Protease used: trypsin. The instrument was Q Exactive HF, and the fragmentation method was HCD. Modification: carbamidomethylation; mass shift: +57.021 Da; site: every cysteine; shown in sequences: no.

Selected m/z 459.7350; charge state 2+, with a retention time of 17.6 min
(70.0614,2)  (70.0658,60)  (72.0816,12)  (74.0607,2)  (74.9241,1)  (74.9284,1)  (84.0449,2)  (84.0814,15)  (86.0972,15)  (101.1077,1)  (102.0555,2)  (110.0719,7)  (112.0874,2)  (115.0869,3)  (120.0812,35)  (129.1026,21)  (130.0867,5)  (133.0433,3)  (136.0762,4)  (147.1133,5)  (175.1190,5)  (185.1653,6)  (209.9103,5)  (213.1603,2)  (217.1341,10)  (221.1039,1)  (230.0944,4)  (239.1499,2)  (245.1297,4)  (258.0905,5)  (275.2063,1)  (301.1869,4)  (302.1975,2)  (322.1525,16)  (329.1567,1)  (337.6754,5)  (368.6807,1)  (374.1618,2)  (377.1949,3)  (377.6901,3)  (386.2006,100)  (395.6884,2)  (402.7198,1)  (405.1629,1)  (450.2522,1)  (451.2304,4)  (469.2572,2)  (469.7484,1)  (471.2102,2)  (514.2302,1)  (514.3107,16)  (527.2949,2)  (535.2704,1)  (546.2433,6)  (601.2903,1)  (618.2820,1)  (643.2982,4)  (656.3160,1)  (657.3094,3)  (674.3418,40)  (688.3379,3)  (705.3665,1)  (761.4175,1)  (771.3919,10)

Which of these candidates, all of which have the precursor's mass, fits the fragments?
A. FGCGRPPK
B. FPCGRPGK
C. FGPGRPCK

Option: B; peptide: FPCGRPGK.

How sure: high, 98%
Ions assigned: 70.0658 [imm P], 84.0814 [imm K-NH3], 101.1077 [imm K], 112.0874 [imm R-NH3], 120.0812 [imm F], 129.1026 [y1-H2O], 130.0867 [y1-NH3], 133.0433 [imm C(cam)], 147.1133 [y1], 217.1341 [a2], 230.0944 [int. PC-CO], 245.1297 [b2], 258.0905 [int. PC], 301.1869 [y3], 329.1567 [y6-NH3^2], 337.6754 [y6^2], 374.1618 [int. CGR], 377.6901 [y7-NH3^2], 386.2006 [y7^2], 405.1629 [b3], 514.3107 [y5], 618.2820 [b5], 657.3094 [y6-NH3], 674.3418 [y6], 771.3919 [y7]